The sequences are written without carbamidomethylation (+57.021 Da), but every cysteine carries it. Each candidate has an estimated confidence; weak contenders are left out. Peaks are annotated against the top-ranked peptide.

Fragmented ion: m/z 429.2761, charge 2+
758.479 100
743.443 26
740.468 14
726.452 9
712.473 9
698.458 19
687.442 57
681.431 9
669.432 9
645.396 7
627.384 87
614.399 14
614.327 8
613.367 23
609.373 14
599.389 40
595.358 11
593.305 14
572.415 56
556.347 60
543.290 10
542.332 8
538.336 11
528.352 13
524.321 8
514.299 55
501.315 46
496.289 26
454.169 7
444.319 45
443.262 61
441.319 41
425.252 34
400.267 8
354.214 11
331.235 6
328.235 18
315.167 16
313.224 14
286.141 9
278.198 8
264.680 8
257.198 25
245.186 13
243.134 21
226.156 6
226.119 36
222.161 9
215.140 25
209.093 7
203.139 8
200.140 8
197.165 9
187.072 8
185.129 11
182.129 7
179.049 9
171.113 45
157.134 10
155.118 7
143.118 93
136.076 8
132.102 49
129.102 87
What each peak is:
mz,ion
132.102,y1
245.186,y2
444.319,y4
572.415,y5
687.442,y6
758.479,y7
171.113,b2
286.141,b3
542.332,b5
613.367,b6
726.452,b7
278.198,y5-NH3++
669.432,y6-H2O
740.468,y7-H2O
524.321,b5-H2O
595.358,b6-H2O
143.118,a2
698.458,a7
313.224,internal-KAL
315.167,internal-ADK
328.235,internal-KKA
441.319,internal-KKAL
443.262,internal-ADKK
First choice: VADKKALL, near certain
Modifications: none
Chemical formula: C39H72N10O11
Precursor mass error: -0.6 ppm
Explained intensity: 47%
Cleavages seen: 7 of 7
Species: Caenorhabditis elegans
Measured neutral mass: 856.538 Da
Residues whose order the peaks leave open: none

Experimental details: Taxon: Caenorhabditis elegans. Digest: chymotrypsin.